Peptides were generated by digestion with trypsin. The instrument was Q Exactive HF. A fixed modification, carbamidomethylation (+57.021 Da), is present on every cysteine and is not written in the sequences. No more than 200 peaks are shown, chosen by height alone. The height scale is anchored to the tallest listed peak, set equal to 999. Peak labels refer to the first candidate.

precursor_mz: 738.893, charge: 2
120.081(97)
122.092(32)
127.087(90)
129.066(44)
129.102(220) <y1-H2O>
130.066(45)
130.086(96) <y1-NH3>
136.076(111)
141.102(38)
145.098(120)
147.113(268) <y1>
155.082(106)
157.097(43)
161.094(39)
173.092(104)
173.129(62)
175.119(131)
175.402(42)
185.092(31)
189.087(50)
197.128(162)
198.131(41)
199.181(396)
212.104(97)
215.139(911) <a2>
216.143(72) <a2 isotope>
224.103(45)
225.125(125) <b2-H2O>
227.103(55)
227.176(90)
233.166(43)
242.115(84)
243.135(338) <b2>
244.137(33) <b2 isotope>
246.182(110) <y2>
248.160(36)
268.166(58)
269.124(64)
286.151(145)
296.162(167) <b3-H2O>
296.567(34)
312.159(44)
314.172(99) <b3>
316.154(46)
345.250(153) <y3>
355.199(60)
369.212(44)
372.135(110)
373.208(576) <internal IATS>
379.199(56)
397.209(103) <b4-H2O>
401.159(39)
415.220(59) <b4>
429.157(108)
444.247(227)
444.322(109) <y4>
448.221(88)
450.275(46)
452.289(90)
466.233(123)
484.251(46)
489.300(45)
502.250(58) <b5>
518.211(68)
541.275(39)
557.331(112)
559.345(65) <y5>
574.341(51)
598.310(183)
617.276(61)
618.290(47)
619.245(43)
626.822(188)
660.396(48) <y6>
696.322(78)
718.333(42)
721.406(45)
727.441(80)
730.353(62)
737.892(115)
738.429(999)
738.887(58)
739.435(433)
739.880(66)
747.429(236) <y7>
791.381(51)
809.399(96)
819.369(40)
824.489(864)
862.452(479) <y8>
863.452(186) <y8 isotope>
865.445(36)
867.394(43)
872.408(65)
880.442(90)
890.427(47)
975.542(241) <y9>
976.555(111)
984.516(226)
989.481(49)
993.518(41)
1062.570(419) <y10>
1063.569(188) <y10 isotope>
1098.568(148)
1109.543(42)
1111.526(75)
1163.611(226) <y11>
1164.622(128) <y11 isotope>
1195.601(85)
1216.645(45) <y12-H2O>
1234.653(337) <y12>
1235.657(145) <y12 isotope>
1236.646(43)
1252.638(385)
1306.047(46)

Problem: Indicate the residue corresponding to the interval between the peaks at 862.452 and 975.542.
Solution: They sit 113.090 apart, and that matches leucine or isoleucine (L/I) (residue mass 113.084).

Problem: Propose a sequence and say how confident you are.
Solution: EIATSLDSTDVVVK
ID confidence: 0.99
Could also be: -

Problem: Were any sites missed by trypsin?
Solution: It has none.